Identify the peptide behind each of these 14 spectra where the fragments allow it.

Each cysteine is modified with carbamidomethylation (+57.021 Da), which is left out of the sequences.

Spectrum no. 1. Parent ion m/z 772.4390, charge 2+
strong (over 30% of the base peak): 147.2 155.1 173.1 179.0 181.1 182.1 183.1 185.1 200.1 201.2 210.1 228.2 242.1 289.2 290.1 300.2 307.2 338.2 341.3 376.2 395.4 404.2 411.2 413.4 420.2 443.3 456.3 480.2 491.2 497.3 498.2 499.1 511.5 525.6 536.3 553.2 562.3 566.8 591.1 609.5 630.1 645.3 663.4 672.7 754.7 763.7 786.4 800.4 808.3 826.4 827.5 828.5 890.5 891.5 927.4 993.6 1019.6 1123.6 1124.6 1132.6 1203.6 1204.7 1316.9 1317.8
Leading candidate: QVLALQ(deam)SQLADTKK
Chance of being right: 80%
Also possible: QVLALQSQ(deam)LADTKK [15%]
Too few site-determining ions to place the modification firmly.
From protein: Myosin-10 (MYH10, P35580); Species: Homo sapiens
Annotation (first sequence): 147.2: y_1, 376.2: y_3, 491.2: y_4, 562.3: y_5, 890.5: y_8, 1019.6: y_9, 1132.6: y_10, 566.8: y_10^2, 1203.6: y_11, 1316.9: y_12, 228.2: b_2, 341.3: b_3, 200.1: a_2, 763.7: precursor-18^2, 891.5: y_8 isotope, 1204.7: y_11 isotope, 1317.8: y_12 isotope

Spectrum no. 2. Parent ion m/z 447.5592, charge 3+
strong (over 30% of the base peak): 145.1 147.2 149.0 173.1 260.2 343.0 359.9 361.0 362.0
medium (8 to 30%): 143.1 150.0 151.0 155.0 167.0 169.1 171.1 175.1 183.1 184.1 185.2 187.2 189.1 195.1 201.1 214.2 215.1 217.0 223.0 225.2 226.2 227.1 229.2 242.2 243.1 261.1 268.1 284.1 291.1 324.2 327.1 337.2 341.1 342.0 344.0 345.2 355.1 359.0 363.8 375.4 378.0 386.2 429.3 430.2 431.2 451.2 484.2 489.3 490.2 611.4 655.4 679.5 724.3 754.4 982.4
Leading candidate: no reliable match

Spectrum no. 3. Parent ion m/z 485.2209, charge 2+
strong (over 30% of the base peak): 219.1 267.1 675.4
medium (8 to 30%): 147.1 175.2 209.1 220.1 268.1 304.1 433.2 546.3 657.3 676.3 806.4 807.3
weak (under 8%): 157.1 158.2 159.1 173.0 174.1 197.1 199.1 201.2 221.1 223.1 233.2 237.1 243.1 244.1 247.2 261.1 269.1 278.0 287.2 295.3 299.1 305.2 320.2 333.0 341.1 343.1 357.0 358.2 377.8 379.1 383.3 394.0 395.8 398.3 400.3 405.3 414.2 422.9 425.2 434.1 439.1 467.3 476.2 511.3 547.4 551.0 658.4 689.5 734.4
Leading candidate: YMELEQ(deam)R
Chance of being right: 99%
PTMs: deamidation on Q6; Molecular formula: C41H64N10O15S; Explained intensity: 49%; Bonds covered: 6 of 6; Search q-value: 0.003; From protein: Cytospin-A (SPECC1L, Q69YQ0); Species: Homo sapiens
Annotation: 175.2: y_1, 304.1: y_2, 433.2: y_3, 546.3: y_4, 675.4: y_5, 806.4: y_6, 295.3: b_2, 157.1: y_1-18, 287.2: y_2-17, 657.3: y_5-18, 267.1: a_2, 434.1: y_3 isotope, 547.4: y_4 isotope, 658.4: y_5-18 isotope, 676.3: y_5 isotope, 807.3: y_6 isotope

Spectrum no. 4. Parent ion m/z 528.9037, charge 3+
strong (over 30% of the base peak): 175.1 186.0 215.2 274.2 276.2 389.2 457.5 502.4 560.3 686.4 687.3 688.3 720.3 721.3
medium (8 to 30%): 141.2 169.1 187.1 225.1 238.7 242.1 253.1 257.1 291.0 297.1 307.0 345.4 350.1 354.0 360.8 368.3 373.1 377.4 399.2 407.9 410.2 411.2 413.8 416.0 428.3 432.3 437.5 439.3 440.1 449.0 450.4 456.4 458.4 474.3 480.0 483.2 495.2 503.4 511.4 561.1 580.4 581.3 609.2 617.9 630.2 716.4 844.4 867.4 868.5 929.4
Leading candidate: NVHDNHFCAVN(deam)TR
Chance of being right: 45%
Also possible: NVHDN(deam)HFCAVNTR [45%]
Too few site-determining ions to place the modification firmly.
From protein: Coronin-2B (CORO2B, Q9UQ03); Species: Homo sapiens
Annotation (first sequence): 175.1: y_1, 276.2: y_2, 721.3: y_6, 560.3: y_9^2, 617.9: y_10^2, 686.4: y_11^2, 580.4: b_5, 186.0: a_2

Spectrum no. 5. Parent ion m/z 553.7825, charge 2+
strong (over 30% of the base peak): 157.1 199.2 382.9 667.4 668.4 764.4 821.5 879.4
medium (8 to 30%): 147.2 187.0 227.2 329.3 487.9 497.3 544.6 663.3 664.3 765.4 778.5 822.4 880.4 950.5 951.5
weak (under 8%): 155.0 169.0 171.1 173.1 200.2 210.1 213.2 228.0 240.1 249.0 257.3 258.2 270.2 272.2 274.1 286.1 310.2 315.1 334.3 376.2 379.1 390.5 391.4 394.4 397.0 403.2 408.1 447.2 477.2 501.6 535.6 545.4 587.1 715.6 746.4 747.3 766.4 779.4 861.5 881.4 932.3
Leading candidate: RQ(deam)FPHGAHR
Chance of being right: 40%
Also possible: other [60%]
Annotation: 821.5: y_7, 950.5: y_8, 286.1: b_2, 667.4: b_5, 157.1: y_1-18, 778.5: b_7-17, 544.6: precursor-18^2, 779.4: b_7-17 isotope, 822.4: y_7 isotope

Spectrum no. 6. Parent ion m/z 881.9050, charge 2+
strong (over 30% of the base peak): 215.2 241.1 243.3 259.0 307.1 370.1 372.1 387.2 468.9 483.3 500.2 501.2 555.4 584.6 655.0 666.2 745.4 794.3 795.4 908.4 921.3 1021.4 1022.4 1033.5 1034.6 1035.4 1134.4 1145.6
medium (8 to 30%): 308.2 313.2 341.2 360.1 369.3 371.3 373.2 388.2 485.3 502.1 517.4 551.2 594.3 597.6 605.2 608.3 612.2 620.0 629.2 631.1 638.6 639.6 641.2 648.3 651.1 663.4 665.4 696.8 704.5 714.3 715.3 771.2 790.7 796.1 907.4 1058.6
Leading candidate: LEEEQIILEDQ(deam)N(deam)CK
Chance of being right: 98%
PTMs: deamidation on Q11 and deamidation on N12; Molecular formula: C73H119N17O31S; Explained intensity: 36%; Bonds covered: 10 of 13; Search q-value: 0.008; From protein: Myosin-9 (MYH9, P35579); Species: Homo sapiens
Annotation: 307.1: y_2, 551.2: y_4, 666.2: y_5, 795.4: y_6, 908.4: y_7, 1021.4: y_8, 1134.4: y_9, 243.3: b_2, 372.1: b_3, 501.2: b_4, 629.2: b_5, 648.3: y_5-18, 483.3: b_4-18, 612.2: b_5-17, 215.2: a_2, 714.3: a_6, 1022.4: y_8 isotope

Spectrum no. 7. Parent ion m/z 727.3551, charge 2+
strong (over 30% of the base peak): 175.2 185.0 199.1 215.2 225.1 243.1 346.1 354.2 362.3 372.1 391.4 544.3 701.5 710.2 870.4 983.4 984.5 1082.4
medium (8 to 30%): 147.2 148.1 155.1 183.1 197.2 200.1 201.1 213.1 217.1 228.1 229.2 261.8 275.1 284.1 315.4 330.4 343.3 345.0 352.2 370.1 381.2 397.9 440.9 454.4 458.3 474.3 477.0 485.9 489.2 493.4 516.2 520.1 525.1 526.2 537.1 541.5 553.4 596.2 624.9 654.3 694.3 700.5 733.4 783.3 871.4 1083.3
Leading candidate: ELEVLSEQ(deam)YSQK
Chance of being right: 95%
PTMs: deamidation on Q8; Molecular formula: C63H100N14O25; Explained intensity: 39%; Bonds covered: 10 of 11; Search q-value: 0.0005; From protein: Myosin phosphatase Rho-interacting protein (MPRIP, Q6WCQ1); Species: Homo sapiens
Annotation: 147.2: y_1, 275.1: y_2, 362.3: y_3, 525.1: y_4, 654.3: y_5, 783.3: y_6, 870.4: y_7, 983.4: y_8, 1082.4: y_9, 243.1: b_2, 372.1: b_3, 225.1: b_2-18, 354.2: b_3-18, 215.2: a_2, 871.4: y_7 isotope, 984.5: y_8 isotope, 1083.3: y_9 isotope

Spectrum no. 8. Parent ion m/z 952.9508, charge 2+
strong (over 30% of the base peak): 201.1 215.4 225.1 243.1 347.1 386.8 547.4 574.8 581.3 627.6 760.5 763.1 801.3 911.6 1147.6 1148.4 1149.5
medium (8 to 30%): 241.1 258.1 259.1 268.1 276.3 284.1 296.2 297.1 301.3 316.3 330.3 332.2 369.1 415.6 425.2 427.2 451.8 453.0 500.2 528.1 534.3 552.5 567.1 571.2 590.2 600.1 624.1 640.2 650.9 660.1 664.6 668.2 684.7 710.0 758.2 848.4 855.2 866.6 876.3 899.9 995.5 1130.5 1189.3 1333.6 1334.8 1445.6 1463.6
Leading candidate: ELAEQ(deam)GEPDSSTLSLAEK
Chance of being right: 90%
PTMs: deamidation on Q5; Molecular formula: C79H129N19O35; Explained intensity: 32%; Bonds covered: 10 of 17; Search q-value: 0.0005; From protein: Supervillin (SVIL, O95425); Species: Homo sapiens
Annotation: 276.3: y_2, 347.1: y_3, 547.4: y_5, 660.1: y_6, 848.4: y_8, 1147.6: y_11, 574.8: y_11^2, 1333.6: y_13, 243.1: b_2, 758.2: b_7, 855.2: b_8, 1445.6: b_14, 258.1: y_2-18, 1130.5: y_11-17, 225.1: b_2-18, 296.2: b_3-18, 425.2: b_4-18

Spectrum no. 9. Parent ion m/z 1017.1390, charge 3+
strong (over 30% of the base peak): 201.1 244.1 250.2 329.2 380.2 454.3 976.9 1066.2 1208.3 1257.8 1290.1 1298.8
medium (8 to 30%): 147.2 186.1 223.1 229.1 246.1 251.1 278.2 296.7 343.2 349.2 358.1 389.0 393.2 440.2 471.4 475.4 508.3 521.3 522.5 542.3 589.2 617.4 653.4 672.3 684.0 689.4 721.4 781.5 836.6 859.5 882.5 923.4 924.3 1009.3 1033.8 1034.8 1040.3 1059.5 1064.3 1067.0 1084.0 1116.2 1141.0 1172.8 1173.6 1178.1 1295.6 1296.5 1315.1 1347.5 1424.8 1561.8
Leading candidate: GADINYANVDGLTALHQ(deam)ACIDDNVDM(ox)VK
Chance of being right: 75%
Also possible: GADINYANVDGLTALHQACIDDNVDM(ox)VK picked at isotope +1 [20%]
The extra dalton could be deamidation or an isotope peak.
From protein: Protein phosphatase 1 regulatory subunit 12A (PPP1R12A, O14974); Species: Homo sapiens
Annotation (first sequence): 147.2: y_1, 246.1: y_2, 393.2: y_3, 508.3: y_4, 721.4: y_6, 836.6: y_7, 1064.3: y_9, 1295.6: y_11, 1424.8: y_12, 1561.8: y_13, 781.5: y_13^2, 1009.3: y_18^2, 1066.2: y_19^2, 1116.2: y_20^2, 1208.3: y_22^2, 1290.1: y_23^2, 1347.5: y_24^2, 244.1: b_3, 471.4: b_5, 454.3: b_5-17, 329.2: a_4

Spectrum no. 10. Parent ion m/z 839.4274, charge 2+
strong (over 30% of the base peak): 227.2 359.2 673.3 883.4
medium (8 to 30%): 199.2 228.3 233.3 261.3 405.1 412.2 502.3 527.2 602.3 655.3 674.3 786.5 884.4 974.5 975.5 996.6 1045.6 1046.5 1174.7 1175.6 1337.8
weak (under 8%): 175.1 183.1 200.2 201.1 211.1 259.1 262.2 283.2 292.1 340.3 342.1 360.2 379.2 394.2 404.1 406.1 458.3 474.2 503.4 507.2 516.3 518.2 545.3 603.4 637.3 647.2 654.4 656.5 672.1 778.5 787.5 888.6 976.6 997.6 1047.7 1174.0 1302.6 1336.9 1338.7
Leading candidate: FLSNGYIPIPGQQ(deam)DK
Chance of being right: 35%
Also possible: FLSNGYIPIPGQ(deam)QDK [25%]; other [40%]
Too few site-determining ions to place the modification firmly.
Annotation (first sequence): 673.3: y_6, 786.5: y_7, 883.4: y_8, 996.6: y_9, 261.3: b_2, 655.3: y_6-18, 778.5: b_7-17, 233.3: a_2, 654.4: a_6, 502.3: b_5-17 or y_4-17, 674.3: y_6 isotope, 787.5: y_7 isotope, 884.4: y_8 isotope, 997.6: y_9 isotope

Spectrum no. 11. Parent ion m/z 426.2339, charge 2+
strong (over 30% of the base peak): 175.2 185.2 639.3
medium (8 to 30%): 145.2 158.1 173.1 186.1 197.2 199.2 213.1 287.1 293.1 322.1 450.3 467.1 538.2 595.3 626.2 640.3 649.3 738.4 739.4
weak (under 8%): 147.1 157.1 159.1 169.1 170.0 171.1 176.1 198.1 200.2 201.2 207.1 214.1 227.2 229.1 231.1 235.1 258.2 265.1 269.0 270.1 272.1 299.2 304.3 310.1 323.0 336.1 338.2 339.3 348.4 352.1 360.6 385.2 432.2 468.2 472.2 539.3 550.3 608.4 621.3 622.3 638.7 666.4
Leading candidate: LVTAYQ(deam)R
Chance of being right: 99%
PTMs: deamidation on Q6; Molecular formula: C38H62N10O12; Explained intensity: 55%; Bonds covered: 5 of 6; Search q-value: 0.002; From protein: Chromodomain-helicase-DNA-binding protein 8 (CHD8, Q9HCK8); Species: Homo sapiens
Annotation: 175.2: y_1, 467.1: y_3, 538.2: y_4, 639.3: y_5, 738.4: y_6, 213.1: b_2, 385.2: b_4, 157.1: y_1-18, 158.1: y_1-17, 287.1: y_2-17, 450.3: y_3-17, 621.3: y_5-18, 622.3: y_5-17, 185.2: a_2, 468.2: y_3 isotope, 539.3: y_4 isotope, 640.3: y_5 isotope

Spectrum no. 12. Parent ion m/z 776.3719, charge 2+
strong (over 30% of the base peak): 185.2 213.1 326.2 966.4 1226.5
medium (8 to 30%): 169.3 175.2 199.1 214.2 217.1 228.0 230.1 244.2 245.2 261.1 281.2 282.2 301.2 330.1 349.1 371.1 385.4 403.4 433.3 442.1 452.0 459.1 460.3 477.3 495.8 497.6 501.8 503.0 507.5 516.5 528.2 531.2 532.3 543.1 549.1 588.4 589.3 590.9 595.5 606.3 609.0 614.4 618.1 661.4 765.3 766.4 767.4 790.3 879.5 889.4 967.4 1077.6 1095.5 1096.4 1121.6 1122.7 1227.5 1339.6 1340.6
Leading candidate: VILMESLCQ(deam)QSDK
Chance of being right: 95%
PTMs: deamidation on Q9; Molecular formula: C64H110N16O24S2; Explained intensity: 44%; Bonds covered: 9 of 12; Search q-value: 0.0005; From protein: Cytospin-A (SPECC1L, Q69YQ0); Species: Homo sapiens
Annotation: 349.1: y_3, 477.3: y_4, 606.3: y_5, 766.4: y_6, 879.5: y_7, 966.4: y_8, 1095.5: y_9, 1226.5: y_10, 1339.6: y_11, 213.1: b_2, 326.2: b_3, 244.2: y_2-18, 185.2: a_2, 1096.4: y_9 isotope, 1227.5: y_10 isotope, 1340.6: y_11 isotope

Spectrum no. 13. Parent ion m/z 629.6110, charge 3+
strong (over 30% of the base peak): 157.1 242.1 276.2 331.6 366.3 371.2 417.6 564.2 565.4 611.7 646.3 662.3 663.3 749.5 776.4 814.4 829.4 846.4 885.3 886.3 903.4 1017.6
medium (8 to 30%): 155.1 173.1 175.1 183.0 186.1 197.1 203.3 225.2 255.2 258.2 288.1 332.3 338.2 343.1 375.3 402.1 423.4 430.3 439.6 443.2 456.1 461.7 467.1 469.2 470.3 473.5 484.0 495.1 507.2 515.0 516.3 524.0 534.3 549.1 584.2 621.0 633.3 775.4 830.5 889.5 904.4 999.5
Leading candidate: AEHMETN(deam)AVGPSPSSDTR
Chance of being right: 95%
PTMs: deamidation on N7; Molecular formula: C75H119N23O32S; Explained intensity: 37%; Bonds covered: 10 of 17; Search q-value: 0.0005; From protein: Myosin phosphatase Rho-interacting protein (MPRIP, Q6WCQ1); Species: Homo sapiens
Annotation: 175.1: y_1, 276.2: y_2, 662.3: y_6, 749.5: y_7, 375.3: y_7^2, 846.4: y_8, 903.4: y_9, 775.4: y_15^2, 338.2: b_3, 469.2: b_4, 814.4: b_7, 885.3: b_8, 157.1: y_1-18, 258.2: y_2-18, 183.0: b_2-18, 173.1: a_2, 443.2: b_8^2 or y_9-18^2, 663.3: y_6 isotope, 904.4: y_9 isotope

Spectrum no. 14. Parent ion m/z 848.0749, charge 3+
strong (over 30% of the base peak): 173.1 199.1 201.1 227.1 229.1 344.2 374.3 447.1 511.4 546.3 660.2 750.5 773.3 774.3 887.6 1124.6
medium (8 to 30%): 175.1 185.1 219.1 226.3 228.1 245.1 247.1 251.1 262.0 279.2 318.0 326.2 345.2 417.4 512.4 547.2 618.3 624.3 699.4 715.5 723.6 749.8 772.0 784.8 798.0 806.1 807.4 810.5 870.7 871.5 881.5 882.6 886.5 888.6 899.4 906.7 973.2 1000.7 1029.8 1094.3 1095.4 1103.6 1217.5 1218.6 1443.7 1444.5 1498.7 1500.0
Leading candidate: DYALHVGDGSSDPEVLLNIENQ(deam)R
Chance of being right: 45%
Also possible: DYALHVGDGSSDPEVLLN(deam)IENQR [20%]; DYALHVGDGSSDPEVLLNIEN(deam)QR [15%]; other [20%]
Too few site-determining ions to place the modification firmly.
Annotation (first sequence): 175.1: y_1, 660.2: y_5, 774.3: y_6, 887.6: y_7, 1000.7: y_8, 279.2: b_2, 699.4: b_6, 871.5: b_8, 1217.5: b_12, 1443.7: b_14, 772.0: b_15^2, 251.1: a_2, 888.6: y_7 isotope, 1218.6: b_12 isotope, 1444.5: b_14 isotope

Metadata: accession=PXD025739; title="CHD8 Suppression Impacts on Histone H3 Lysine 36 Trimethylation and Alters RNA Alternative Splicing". Species sampled: Homo sapiens. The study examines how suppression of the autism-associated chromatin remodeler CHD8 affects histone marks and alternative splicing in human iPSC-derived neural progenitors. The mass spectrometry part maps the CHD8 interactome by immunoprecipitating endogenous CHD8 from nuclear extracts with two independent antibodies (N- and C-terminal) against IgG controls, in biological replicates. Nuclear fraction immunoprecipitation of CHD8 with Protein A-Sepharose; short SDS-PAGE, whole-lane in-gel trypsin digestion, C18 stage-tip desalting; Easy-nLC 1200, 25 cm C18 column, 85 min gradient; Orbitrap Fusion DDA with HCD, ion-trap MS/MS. The sample: strain: iPSC-derived neural progenitor line GM8330-8; material: nuclear fraction; treatment: CHD8 immunoprecipitation (antibody NB100-60418, C-terminal); extract: co-immunoprecipitate, in-gel trypsin digest. Enzyme: trypsin. MS/MS on Orbitrap Fusion, fragmentation by HCD. The fragment scans are low resolution (about ±0.5 m/z).